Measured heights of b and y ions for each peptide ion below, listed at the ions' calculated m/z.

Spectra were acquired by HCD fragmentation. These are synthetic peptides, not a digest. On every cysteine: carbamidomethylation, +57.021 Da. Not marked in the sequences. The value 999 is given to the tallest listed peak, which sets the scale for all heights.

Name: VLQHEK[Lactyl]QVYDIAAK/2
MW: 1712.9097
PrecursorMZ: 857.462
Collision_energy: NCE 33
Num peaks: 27
147.11 937 y1
213.16 182 b2
218.15 782 y2
289.19 999 y3
341.22 149 b3
402.27 548 y4
468.25 266 b7^2
478.28 267 b4
517.79 246 b8^2
599.32 433 b9^2
607.32 377 b5
656.83 315 b10^2
680.36 344 y6
687.36 418 y11^2
751.39 246 y12^2
779.43 229 y7
807.44 584 b6
807.93 172 y13^2
907.49 239 y8
935.49 728 b7
1034.56 537 b8
1107.60 421 y9
1197.63 140 b9
1236.65 298 y10
1312.65 798 b10
1373.71 233 y11
1425.74 156 b11

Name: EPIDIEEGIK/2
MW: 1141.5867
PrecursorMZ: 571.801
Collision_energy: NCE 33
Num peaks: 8
147.11 819 y1
227.10 816 b2
260.20 139 y2
340.19 133 b3
446.26 468 y4
455.21 243 b4
575.30 493 y5
803.41 999 y7

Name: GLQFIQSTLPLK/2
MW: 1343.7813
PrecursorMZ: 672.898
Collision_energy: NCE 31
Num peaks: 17
147.11 460 y1
171.11 365 b2
260.20 392 y2
299.17 612 b3
357.25 999 y3
446.24 244 b4
450.28 30 y8^2
470.33 142 y4
523.82 21 y9^2
571.38 94 y5
658.41 263 y6
786.47 289 y7
899.56 323 y8
988.55 25 b9
1046.62 392 y9
1085.60 20 b10
1174.68 41 y10

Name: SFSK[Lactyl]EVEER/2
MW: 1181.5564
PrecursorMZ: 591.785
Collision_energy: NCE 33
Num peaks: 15
175.12 137 y1
235.11 192 b2
304.16 176 y2
322.14 26 b3
431.22 57 y6^2
433.20 157 y3
474.74 59 y7^2
532.27 259 y4
651.30 9 b5
661.32 530 y5
750.37 4 b6
861.43 270 y6
879.41 5 b7
948.46 999 y7
1095.53 14 y8

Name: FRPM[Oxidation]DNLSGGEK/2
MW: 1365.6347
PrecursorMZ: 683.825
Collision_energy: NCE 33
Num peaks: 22
147.11 999 y1
276.16 232 y2
304.18 854 b2
333.18 381 y3
389.17 64 b6^2
390.20 723 y4
477.23 703 y5
489.23 104 b8^2
532.24 362 y10^2
548.26 75 b4
590.31 100 y6
610.29 135 y11^2
663.29 265 b5
704.36 391 y7
777.33 228 b6
819.38 141 y8
890.42 276 b7
977.45 184 b8
1034.47 162 b9
1063.47 455 y10
1091.49 331 b10
1220.54 366 b11

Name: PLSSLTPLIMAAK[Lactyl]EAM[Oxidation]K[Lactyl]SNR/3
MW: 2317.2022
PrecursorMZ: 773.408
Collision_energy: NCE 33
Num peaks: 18
175.12 591 y1
211.14 343 b2
289.16 106 y2
298.18 149 b3
376.19 294 y3
385.21 71 b4
562.27 89 y8^2
576.31 163 y4
599.34 180 b6
723.35 109 y5
794.38 188 y6
798.44 999 b15^2
809.48 170 b8
860.44 128 y14^2
922.56 153 b9
923.43 268 y7
1194.58 168 y9
1396.66 91 y11

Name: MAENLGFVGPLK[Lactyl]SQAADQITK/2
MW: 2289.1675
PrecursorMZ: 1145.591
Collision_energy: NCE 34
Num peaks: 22
147.11 221 y1
203.08 360 b2
248.16 297 y2
332.13 260 b3
361.24 104 y3
446.17 173 b4
489.30 225 y4
559.25 247 b5
604.33 475 y5
616.28 131 b6
675.37 355 y6
746.40 379 y7
763.34 87 b7
874.46 137 y8
961.49 636 y9
1129.57 113 b11
1161.61 268 y10
1274.70 64 y11
1371.75 478 y12
1428.77 999 y13
1527.84 290 y14
1731.93 155 y16